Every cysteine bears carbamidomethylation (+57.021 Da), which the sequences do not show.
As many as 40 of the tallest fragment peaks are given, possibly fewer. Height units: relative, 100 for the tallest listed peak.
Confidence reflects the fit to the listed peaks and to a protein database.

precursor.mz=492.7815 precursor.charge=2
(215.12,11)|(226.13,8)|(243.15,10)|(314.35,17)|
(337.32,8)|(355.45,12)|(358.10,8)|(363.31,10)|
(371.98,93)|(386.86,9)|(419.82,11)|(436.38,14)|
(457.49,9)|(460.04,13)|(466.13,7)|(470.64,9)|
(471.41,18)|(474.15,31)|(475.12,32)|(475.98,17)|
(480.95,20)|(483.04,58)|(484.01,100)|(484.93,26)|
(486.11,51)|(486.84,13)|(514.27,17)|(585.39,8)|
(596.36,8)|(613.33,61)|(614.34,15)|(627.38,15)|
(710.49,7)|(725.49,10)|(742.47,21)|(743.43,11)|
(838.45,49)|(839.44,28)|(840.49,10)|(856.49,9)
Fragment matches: 215.12 (a2), 243.15 (b2), 314.35 (y5++), 358.10 (b3), 371.98 (y6++), 436.38 (y7++), 471.41 (y4), 484.01 (precursor-H2O++), 514.27 (b4), 585.39 (a5), 596.36 (b5-NH3), 613.33 (b5), 614.34 (b5 13C), 627.38 (y5), 710.49 (b6), 742.47 (y6), 743.43 (y6 13C), 838.45 (b7), 839.44 (b7 13C)
Best candidate: LEDRVPQK
Posterior probability: 99%
Calculated monoisotopic mass: 983.5400 Da
Precursor mass error: +8.6 ppm
Share of listed intensity explained: 58%
Cleavages seen: 7 of 7
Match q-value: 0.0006
Protein match: Alpha-actinin-4 (ACTN4, O43707)
Protein positions: 316-323
Specificity: one end was not made by the enzyme
Order taken from the database: none

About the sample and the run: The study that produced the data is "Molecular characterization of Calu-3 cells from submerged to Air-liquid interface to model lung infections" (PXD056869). This one is from Homo sapiens. Calu-3 lung epithelial cells were grown submerged (non-polarized) or at air-liquid interface (polarized) and profiled by label-free proteomics. The study asks which pathways differ between the two culture conditions and how polarization affects SARS-CoV-2 susceptibility. The sample: strain: Calu-3; material: lung epithelial cells. Protease: trypsin. Run on LTQ Orbitrap Velos, fragmented with CID. Fragment m/z values are accurate only to about 0.5.